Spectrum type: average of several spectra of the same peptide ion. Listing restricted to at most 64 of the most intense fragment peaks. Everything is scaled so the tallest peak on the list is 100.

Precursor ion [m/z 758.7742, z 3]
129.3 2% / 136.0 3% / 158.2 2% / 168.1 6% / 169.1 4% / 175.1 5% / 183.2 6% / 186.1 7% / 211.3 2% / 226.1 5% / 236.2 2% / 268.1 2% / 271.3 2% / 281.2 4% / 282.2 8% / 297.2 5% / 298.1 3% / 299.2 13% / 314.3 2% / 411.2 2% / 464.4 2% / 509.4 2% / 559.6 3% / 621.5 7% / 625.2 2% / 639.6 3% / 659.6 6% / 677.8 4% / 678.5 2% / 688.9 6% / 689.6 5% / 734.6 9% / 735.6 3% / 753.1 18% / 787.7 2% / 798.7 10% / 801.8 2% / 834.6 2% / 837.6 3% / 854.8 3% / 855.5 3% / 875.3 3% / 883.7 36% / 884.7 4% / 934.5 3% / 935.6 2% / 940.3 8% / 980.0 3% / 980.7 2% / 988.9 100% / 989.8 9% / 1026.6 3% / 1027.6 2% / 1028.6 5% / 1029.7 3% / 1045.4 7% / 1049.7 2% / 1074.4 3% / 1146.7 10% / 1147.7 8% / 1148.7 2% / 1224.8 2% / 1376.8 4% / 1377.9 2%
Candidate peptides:
#1 QGLPIGLQLIGRPWGEASLLR (confident)
Elemental formula: C104H172N30O27
Share of listed intensity explained: 60%
Bonds covered: 10 of 20
Order not fixed by the main ion series: Q1-G2, G6-L7, G11-R12, P13-L20
Fragment annotation: 168.1 = b2-H2O, 175.1 = y1, 186.1 = b2, 281.2 = b3-H2O, 282.2 = b3-NH3, 299.2 = b3, 509.4 = b5, 621.5 = y11++, 677.8 = y12++, 734.6 = y13++, 753.1 = parent-H2O+++, 798.7 = y14++, 883.7 = y16++, 940.3 = y17++, 988.9 = y18++, 1028.6 = y9, 1029.7 = y9 isotope

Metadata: The sample was sourced from Zea mays. Note that fragmentation was by HCD. Fragments were measured at unit resolution, so match them within 0.5 m/z.